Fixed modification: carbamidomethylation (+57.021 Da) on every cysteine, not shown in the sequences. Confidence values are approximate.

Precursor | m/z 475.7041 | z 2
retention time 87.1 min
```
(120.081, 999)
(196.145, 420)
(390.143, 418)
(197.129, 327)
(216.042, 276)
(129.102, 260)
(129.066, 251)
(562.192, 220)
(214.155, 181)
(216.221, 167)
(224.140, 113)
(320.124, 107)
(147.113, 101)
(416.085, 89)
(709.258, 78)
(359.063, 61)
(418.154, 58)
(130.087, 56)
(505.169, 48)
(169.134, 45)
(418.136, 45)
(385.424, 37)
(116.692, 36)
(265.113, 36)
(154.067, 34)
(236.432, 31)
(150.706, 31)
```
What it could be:
1) QIFGDY[Phospho]K (prob. 99%)
Mass error: -1.1 ppm
Source protein: Myelin proteolipid protein (Plp1, P60202)
Location: 99-105
Measured neutral mass: 949.394 Da
Peaks accounted for: 120.081 = immonium F; 129.102 = y1-H2O; 130.087 = y1-NH3; 147.113 = y1; 214.155 = a2; 216.042 = immonium Y(ph); 224.140 = b2-H2O; 320.124 = internal FGD; 359.063 = internal DY[Phospho]; 390.143 = y2; 416.085 = internal GDY[Phospho]; 505.169 = y3; 562.192 = y4; 709.258 = y5

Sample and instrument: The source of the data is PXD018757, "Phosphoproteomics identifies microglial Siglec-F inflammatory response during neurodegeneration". This one is from Mus musculus. Sample conditions: method: TMT labelled, phosphopeptide enrichment, LC-MS/MS; extract: phosphotyrosine enrichment. Proteins were proteolysed with trypsin. Fragmentation | HCD.